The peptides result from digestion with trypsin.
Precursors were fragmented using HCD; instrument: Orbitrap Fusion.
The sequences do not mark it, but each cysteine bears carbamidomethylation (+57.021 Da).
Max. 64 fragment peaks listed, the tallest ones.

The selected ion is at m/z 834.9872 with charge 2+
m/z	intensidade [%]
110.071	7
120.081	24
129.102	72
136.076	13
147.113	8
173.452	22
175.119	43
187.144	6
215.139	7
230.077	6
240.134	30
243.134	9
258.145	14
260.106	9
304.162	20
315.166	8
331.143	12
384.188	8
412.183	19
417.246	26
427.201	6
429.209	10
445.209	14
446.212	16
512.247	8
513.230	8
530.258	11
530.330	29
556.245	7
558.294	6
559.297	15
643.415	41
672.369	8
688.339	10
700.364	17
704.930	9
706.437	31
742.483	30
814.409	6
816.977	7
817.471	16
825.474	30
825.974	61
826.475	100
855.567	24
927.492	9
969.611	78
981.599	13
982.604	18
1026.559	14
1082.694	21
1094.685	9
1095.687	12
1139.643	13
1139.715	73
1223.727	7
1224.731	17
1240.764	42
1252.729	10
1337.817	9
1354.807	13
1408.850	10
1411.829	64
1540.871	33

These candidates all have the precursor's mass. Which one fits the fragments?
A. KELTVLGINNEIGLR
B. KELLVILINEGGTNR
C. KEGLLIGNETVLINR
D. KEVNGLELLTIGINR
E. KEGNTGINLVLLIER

Best fit: E

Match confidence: 0.99
Peak identities:
ion	m/z
y(1)+	175.119
internal IE-CO	215.139
b(2)-H2O+	240.134
internal IE	243.134
b(2)+	258.145
y(2)+	304.162
b(3)+	315.166
b(4)-NH3+	412.183
y(3)+	417.246
b(4)+	429.209
b(5)-H2O+	512.247
b(5)-NH3+	513.230
b(5)+	530.258
y(4)+	530.330
y(5)+	643.415
a(7)+	672.369
b(7)+	700.364
y(6)+	742.483
b(8)+	814.409
p-H2O++	825.974
p-NH3++	826.475
y(7)+	855.567
b(9)+	927.492
y(8)+	969.611
b(10)+	1026.559
y(9)+	1082.694
b(11)+	1139.643
y(10)+	1139.715
y(11)-NH3+	1223.727
a(12)+	1224.731
y(11)+	1240.764
b(12)+	1252.729
y(12)+	1354.807
y(13)+	1411.829
y(14)+	1540.871